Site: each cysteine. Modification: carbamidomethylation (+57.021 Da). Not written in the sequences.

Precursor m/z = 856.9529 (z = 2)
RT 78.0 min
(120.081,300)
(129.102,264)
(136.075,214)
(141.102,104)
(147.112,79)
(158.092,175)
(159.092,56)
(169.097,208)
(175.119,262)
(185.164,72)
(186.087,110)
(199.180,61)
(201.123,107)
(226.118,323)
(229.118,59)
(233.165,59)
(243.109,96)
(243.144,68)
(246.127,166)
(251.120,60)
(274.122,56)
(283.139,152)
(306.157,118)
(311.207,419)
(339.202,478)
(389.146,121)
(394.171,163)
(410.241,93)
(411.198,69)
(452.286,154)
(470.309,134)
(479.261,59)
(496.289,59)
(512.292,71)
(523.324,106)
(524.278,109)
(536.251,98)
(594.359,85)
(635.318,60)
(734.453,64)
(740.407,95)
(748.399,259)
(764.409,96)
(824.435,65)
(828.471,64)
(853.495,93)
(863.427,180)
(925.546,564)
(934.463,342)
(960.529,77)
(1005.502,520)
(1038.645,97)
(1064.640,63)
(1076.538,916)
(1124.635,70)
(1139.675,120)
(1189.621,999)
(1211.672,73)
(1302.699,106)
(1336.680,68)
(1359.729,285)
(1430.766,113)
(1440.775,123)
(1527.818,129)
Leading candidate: NAPAGIIAAADLVTEMR (prob. 99%)
Molecular formula: C73H125N21O24S; Theoretical neutral mass: 1711.8927 Da; Bond coverage: 14 of 16; Species: Moorella thermoacetica; Neutral mass: 1711.891 Da; Stretches of unproven order: N1-A2, T14-E15
Ions assigned: 141.102 = int(AP-CO), 158.092 = a2, 169.097 = int(AP), 175.119 = y1, 186.087 = b2, 201.123 = int(VT), 226.118 = int(PAG), 229.118 = int(DL), 283.139 = b3, 306.157 = y2, 339.202 = int(PAGI), 394.171 = b5-NH3, 411.198 = b5, 452.286 = int(PAGII), 496.289 = a6, 523.324 = int(PAGIIA), 524.278 = b6, 536.251 = y4, 635.318 = y5, 748.399 = y6, 764.409 = y15 2+, 863.427 = y7, 934.463 = y8, 1005.502 = y9, 1076.538 = y10, 1189.621 = y11, 1302.699 = y12, 1359.729 = y13, 1430.766 = y14, 1527.818 = y15

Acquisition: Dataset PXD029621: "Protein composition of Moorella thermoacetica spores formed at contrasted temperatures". Sample origin: Moorella thermoacetica ATCC 39073. The sample: strain: ATCC 39073; material: spores; treatment: sporulation at 55 °C; medium: meat liver agar; extract: total spore protein extract. enzyme=trypsin. The peptide ions were fragmented by HCD; the mass spectrometer was Exactive Plus.